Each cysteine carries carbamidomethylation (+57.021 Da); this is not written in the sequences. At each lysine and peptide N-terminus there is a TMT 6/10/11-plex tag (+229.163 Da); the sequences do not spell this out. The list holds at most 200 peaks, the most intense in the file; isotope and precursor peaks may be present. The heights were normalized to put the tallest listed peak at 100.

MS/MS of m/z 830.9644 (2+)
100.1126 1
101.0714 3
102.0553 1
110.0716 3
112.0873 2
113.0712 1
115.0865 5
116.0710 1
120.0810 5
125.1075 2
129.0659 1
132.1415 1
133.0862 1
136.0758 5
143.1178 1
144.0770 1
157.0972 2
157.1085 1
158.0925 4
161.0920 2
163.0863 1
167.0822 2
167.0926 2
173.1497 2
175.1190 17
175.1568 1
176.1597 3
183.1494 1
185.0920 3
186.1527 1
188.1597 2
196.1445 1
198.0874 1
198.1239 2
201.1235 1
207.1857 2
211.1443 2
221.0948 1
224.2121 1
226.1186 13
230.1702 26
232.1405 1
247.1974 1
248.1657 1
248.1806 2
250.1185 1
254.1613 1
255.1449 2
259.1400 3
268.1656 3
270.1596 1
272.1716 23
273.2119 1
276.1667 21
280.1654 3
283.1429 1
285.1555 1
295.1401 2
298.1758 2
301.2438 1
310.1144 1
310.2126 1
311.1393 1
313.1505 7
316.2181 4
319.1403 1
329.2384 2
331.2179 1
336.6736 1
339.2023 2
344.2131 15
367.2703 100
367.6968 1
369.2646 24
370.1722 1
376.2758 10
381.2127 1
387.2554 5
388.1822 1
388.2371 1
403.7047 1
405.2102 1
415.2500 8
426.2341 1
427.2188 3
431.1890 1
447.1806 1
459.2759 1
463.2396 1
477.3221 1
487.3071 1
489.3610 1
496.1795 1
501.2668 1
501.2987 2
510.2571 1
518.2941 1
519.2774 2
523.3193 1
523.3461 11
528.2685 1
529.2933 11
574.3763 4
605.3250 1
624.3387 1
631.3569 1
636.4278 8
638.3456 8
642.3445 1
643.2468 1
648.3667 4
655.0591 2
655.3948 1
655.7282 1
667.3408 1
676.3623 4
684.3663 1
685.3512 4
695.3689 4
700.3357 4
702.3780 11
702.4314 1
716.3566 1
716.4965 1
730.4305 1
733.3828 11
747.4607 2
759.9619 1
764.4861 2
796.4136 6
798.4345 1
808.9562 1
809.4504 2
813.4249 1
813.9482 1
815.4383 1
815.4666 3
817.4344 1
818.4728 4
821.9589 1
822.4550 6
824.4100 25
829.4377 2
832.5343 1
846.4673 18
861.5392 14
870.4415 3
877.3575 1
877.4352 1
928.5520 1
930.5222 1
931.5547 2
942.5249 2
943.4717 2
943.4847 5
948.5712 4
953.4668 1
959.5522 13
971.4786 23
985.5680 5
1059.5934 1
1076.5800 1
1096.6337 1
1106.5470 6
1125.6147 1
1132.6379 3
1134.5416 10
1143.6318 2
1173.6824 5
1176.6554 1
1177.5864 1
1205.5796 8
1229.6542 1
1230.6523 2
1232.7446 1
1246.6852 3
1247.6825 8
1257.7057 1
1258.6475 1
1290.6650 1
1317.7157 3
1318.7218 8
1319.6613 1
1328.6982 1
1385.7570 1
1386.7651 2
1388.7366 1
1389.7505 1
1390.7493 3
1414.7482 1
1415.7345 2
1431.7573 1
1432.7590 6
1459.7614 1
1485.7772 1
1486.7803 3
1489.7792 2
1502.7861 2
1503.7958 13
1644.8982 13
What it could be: {"NANFGLLPSLETR": 0.99}
PTMs: only the fixed ones | Chemical formula: C71[13C]4H122N19[15N]O22 | Calculated monoisotopic mass: 1659.9147 Da | Share of listed intensity explained: 31% | Backbone bonds with an ion: 12 of 12 | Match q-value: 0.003 | Protein match: Methylenetetrahydrofolate--tRNA-(uracil-5-)-methyltransferase TrmFO (trmFO, P64234) | Protein positions: 397-409 | Organism: Staphylococcus aureus | Neutral mass: 1659.914 Da | Cleavage: one end was not made by the enzyme | Stretches of unproven order: none
Marked peaks:
- y1, 175.1190
- y2, 276.1667
- y3, 405.2102
- y4, 518.2941
- y5, 605.3250
- y6, 702.3780
- y7, 815.4666
- y8, 928.5520
- y9, 985.5680
- y10, 1132.6379
- y11, 1246.6852
- y12, 1317.7157
- b1, 344.2131
- b2, 415.2500
- b3, 529.2933
- b4, 676.3623
- b5, 733.3828
- b6, 846.4673
- b7, 959.5522
- b9, 1143.6318
- b11, 1385.7570
- y1-H2O, 157.1085
- y1-NH3, 158.0925
- y2-NH3, 259.1400
- y3-NH3, 388.1822
- y4-NH3, 501.2668
- y6-H2O, 684.3663
- y6-NH3, 685.3512
- y7-NH3, 798.4345
- y11-NH3, 1229.6542
- b5-NH3, 716.3566
- b7-NH3, 942.5249
- a1, 316.2181
- a2, 387.2554
- a3, 501.2987
- a4, 648.3667
- a6, 818.4728
- a7, 931.5547
- precursor-H2O²⁺, 821.9589
- precursor-NH3²⁺, 822.4550
- internal LPS-H2O, 280.1654
- internal LPS, 298.1758
- internal NFG, 319.1403
- internal PSLE, 427.2188
- internal PSLET, 528.2685
- immonium E, 102.0553
- immonium R-NH3, 112.0873
- immonium F, 120.0810
- tag ion, 230.1702

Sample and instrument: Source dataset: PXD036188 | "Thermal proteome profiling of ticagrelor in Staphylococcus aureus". The biological material was derived from Staphylococcus aureus. Experimental condition: tmt mix: ticagrelor doses and temperatures (2D thermal proteome profiling). Cleaved with trypsin. The mass spectrometer used for acquisition was Q Exactive.